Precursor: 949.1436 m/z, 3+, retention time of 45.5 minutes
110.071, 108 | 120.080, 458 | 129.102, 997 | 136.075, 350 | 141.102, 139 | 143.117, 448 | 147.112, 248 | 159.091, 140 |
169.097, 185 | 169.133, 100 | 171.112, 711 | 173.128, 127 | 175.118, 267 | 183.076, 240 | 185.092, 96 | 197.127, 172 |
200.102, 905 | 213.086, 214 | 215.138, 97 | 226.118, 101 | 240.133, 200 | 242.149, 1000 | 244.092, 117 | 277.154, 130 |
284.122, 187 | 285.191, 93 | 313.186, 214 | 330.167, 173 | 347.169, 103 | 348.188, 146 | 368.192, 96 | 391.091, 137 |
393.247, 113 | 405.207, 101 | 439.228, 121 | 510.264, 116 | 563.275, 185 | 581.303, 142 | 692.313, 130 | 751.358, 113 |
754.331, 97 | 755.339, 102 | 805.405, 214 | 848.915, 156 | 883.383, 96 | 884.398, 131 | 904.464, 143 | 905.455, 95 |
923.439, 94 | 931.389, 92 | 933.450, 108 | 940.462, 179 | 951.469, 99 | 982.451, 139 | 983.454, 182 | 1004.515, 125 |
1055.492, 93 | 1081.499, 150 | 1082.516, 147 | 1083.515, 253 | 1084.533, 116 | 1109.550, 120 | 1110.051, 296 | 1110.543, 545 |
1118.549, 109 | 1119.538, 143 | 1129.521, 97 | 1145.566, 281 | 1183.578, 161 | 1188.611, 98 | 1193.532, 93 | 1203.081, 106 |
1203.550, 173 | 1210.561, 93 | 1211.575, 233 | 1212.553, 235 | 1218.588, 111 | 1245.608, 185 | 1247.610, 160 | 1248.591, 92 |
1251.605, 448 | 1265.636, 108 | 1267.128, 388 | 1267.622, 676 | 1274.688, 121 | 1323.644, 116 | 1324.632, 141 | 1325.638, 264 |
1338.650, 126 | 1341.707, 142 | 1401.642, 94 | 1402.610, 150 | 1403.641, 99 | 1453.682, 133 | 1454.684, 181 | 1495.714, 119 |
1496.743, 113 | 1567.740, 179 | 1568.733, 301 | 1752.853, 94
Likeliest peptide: AVAAPAAGAAAAAEEKTEFDVVLESAGSNK
Confidence in the match: confident, 99%
Other contenders: none
Modified residues: none
Backbone bonds with an ion: 16 of 29
Measured neutral mass: 2844.409 Da
Order not shown by the fragments: A1-V2, A6-A9, A10-E14, E15-K16, T17-E18, D20-V21, S25-A26, S28-N29
Annotated peaks:
* 147.112 = y1
* 348.188 = y3
* 405.207 = y4
* 563.275 = y6
* 692.313 = y7
* 805.405 = y8
* 904.464 = y9
* 1118.549 = y11
* 1265.636 = y12
* 1495.714 = y14
* 1752.853 = y16
* 1083.515 = y21(2+)
* 1218.588 = y25(2+)
* 1267.128 = y26(2+)
* 171.112 = b2
* 242.149 = b3
* 313.186 = b4
* 129.102 = y1-H2O
* 1247.610 = y12-H2O
* 1248.591 = y12-NH3
* 1110.051 = y22-H2O(2+)
* 1110.543 = y22-NH3(2+)
* 143.117 = a2
* 285.191 = a4
* 200.102 = internal AAG
* 240.133 = internal AAP
* 368.192 = internal PAAGA
* 439.228 = internal PAAGAA
* 120.080 = F immonium
* 1267.622 = y26(2+) isotope

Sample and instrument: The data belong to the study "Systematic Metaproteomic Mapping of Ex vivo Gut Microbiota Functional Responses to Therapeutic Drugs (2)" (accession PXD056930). Sample details: organism: human gut metagenome; material: feces (ex vivo cultured gut microbiota). The proteins had been digested by trypsin. Acquisition details: instrument Orbitrap Exploris 480, fragmentation HCD.